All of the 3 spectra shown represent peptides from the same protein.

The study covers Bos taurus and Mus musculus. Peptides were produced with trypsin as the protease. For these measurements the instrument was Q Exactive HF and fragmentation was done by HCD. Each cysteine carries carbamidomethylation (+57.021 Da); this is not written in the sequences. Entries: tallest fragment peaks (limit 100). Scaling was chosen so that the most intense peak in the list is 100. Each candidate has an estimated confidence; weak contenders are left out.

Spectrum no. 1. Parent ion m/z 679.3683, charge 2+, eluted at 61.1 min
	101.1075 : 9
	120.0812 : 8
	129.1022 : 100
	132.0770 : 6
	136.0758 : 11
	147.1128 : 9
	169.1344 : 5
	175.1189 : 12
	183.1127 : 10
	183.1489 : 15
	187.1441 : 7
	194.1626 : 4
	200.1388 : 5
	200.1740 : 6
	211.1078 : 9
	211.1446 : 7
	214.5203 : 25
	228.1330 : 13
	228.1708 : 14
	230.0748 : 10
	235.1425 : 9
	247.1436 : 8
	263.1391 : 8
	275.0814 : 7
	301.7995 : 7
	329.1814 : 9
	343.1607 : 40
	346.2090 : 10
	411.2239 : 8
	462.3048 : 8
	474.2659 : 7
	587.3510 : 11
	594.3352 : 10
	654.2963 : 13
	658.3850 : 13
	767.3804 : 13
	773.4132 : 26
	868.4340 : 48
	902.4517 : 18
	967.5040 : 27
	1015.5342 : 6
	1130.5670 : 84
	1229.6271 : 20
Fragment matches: 175.12 y1+ +R; 654.30 y5+; 767.38 y6+ +L; 868.43 y7+ +T; 967.50 y8+ +V; 1130.57 y9+ +Y; 1229.63 y10+ +V; 228.17 b2+ +KV; 211.14 b2-NH3+; 101.11 a1+; 200.17 a2+; 120.08 Imm-F; 136.08 Imm-Y
Best match: KVYVTLTCAFR [0.99]

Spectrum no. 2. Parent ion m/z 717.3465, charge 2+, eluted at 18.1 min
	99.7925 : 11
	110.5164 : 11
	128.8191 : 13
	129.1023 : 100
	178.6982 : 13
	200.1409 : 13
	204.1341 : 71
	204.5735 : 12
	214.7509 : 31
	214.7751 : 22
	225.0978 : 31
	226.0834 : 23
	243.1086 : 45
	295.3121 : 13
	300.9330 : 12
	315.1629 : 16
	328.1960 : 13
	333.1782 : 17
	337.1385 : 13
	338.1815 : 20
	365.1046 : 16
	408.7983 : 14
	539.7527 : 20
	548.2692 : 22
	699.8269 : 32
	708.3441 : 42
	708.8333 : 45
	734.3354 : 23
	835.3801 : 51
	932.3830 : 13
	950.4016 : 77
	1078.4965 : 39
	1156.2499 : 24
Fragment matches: 204.13 y2+ +GK; 333.18 y3+ +E; 548.27 y5+ +NT; 734.34 y7+ +GE; 835.38 y8+ +T; 950.40 y9+ +D; 1078.50 y10+ +K; 539.75 y10++; 243.11 b2+ +QN; 129.10 y1-H2O+; 315.16 y3-H2O+; 932.38 y9-H2O+; 225.10 b2-H2O+; 226.08 b2-NH3+; 338.18 b3-H2O+; 328.20 a3+; 708.34 p-H2O++; 708.83 p-NH3++
Best match: QNLKDTGENTEGK [0.99]

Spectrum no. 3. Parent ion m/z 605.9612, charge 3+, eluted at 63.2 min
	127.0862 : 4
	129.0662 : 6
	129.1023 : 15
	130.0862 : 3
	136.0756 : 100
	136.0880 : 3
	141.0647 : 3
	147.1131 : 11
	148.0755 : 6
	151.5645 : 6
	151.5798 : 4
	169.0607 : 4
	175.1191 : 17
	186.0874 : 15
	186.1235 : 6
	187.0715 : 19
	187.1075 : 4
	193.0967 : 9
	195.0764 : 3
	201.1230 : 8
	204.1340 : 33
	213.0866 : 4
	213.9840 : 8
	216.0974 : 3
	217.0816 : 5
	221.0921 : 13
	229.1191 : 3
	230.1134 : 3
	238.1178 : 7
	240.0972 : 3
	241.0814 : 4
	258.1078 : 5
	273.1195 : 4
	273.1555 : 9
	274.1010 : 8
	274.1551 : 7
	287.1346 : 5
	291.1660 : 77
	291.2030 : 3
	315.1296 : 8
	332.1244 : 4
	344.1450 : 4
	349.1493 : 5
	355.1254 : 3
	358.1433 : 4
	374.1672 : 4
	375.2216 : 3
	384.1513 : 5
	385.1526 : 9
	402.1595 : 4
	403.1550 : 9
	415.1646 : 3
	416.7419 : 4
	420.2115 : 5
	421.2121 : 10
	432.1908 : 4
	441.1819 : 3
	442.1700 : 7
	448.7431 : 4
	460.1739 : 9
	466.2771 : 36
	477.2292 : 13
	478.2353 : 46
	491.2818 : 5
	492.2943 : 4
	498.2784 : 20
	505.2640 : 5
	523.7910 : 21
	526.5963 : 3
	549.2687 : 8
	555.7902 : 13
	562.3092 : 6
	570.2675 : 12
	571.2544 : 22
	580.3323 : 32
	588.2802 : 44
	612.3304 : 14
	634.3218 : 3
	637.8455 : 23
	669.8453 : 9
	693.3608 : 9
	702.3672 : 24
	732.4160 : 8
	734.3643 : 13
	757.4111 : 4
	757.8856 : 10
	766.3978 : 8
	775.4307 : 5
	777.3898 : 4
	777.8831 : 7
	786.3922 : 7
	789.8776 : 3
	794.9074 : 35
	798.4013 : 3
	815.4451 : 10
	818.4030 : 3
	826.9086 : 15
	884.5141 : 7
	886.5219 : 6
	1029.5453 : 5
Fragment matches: 175.12 y1+ +R; 375.22 y6++; 448.74 y7++ +M(ox); 498.28 y8++ +V; 555.79 y9++ +D; 612.33 y10++ +I; 669.85 y11++ +D; 734.36 y12++ +E; 798.40 y13++ +Q; 826.91 y14++ +G; 221.09 b2+ +YG; 349.15 b3+ +Q; 562.31 y4-NH3+; 732.42 y6-NH3+; 416.74 y7-CH4SO++; 466.28 y8-CH4SO++; 523.79 y9-CH4SO++; 580.33 y10-CH4SO++; 637.85 y11-CH4SO++; 702.37 y12-CH4SO++; 766.40 y13-CH4SO++; 789.88 y13-NH3++; 794.91 y14-CH4SO++; 818.40 y14-NH3++; 332.12 b3-NH3+; 193.10 a2+; 315.13 int(GQE); 344.15 int(DID); 136.08 Imm-Y
Best match: YGQEDIDVM(ox)GLTFRR [0.99]

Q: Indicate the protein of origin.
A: S-arrestin (Sag, P20443, Mus musculus).

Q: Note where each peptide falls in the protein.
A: KVYVTLTCAFR (57-67), YGQEDIDVMGLTFRR (68-82), QNLKDTGENTEGK (382-394).

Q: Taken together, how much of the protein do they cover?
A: Residues covered: 39; residues in the protein: 403; coverage: 10%.